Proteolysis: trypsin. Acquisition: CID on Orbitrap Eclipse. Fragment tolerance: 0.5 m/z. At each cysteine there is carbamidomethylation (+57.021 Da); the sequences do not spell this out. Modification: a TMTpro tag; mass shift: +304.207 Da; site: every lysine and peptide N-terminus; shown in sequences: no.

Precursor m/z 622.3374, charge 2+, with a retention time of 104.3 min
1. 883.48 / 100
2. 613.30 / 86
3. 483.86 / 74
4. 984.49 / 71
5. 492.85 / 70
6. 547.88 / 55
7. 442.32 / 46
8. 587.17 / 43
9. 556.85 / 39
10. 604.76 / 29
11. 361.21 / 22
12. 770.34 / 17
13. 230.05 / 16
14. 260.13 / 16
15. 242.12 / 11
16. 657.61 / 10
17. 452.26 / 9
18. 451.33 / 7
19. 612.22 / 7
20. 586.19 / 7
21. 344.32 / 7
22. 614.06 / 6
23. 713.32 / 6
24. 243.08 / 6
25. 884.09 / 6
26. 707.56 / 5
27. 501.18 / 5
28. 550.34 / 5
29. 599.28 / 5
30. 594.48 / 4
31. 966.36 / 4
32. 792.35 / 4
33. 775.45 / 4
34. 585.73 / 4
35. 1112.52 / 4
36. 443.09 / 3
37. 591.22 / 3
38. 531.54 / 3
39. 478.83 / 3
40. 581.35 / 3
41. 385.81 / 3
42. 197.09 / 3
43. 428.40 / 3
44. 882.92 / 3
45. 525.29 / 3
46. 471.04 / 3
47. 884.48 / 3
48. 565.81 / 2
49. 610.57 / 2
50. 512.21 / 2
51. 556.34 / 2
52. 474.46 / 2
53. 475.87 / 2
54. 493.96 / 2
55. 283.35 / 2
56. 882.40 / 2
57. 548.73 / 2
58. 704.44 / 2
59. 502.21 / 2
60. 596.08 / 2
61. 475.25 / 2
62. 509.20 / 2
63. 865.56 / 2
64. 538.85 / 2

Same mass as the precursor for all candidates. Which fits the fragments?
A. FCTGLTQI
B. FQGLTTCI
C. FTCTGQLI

Candidate A, FCTGLTQI. Ion matches (b and y): 12 for A, 4 for B and 5 for C.

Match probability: 0.99
Peak assignments: 242.12 (y2-H2O) | 260.13 (y2) | 361.21 (y3) | 452.26 (b1) | 612.22 (b2) | 613.30 (p-H2O²⁺) | 713.32 (b3) | 770.34 (b4) | 792.35 (y7) | 883.48 (b5) | 984.49 (b6) | 1112.52 (b7)